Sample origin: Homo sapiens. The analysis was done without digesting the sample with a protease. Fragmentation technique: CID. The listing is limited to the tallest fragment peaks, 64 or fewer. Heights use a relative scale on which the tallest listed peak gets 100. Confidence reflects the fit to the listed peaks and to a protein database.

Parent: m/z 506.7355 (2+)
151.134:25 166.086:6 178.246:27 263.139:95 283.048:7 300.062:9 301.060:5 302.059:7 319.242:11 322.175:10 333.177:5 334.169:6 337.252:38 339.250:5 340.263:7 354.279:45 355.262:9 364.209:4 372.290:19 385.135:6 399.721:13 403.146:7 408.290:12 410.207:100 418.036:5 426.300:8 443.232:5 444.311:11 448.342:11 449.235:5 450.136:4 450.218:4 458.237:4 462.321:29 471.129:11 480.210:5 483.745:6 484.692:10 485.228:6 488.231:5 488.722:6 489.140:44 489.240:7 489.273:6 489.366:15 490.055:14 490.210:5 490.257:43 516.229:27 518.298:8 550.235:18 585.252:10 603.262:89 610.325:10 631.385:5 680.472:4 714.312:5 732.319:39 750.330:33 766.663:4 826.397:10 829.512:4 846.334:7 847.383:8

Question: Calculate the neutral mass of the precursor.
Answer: By the relation M = (m/z − 1.00728) × 2, M is 1011.456 Da.

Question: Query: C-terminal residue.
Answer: Phenylalanine, symbol F.

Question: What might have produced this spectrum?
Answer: DASELSFPF, probability 99%

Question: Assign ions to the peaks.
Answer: y1 = 166.086 | y2 = 263.139 | b4-H2O = 385.135 | b4 = 403.146 | y3 = 410.207 | b5 = 516.229 | b6-H2O = 585.252 | b6 = 603.262 | y5 = 610.325 | b7-H2O = 732.319 | b7 = 750.330 | y7 = 826.397 | b8 = 847.383

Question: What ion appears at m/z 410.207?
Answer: m/z 410.207: y3, the last 3 residues (FPF), charge 1+.

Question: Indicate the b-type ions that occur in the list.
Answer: b4, b5, b6, b7 and b8.